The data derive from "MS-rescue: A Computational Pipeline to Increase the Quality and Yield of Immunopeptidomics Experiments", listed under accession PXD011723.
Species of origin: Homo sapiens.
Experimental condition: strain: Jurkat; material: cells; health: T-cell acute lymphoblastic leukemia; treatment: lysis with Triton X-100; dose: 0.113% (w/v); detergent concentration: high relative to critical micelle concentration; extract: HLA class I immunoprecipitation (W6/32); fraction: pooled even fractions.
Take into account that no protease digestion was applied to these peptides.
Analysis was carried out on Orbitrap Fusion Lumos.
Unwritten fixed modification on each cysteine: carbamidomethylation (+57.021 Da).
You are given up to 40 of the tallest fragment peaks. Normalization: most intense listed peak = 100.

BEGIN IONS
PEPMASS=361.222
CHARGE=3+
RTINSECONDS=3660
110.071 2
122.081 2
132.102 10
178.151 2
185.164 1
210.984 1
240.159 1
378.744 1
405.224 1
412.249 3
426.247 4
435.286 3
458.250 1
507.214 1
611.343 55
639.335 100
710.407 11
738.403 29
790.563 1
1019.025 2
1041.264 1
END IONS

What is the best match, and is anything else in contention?
1) FRTPHVLVL, 99%

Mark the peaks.
110.071 is immonium H, 132.102 is y1, 405.224 is b3, 426.247 is b7++, 611.343 is a5, 639.335 is b5, 710.407 is a6, 738.403 is b6

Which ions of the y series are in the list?
y1.

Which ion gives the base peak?
m/z 639.335 is assigned as b5, that is, the first 5 residues (FRTPH), charge 1+.

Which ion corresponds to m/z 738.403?
m/z: 738.403 | Ion: b6 | Description: the first 6 residues (FRTPHV), charge 1+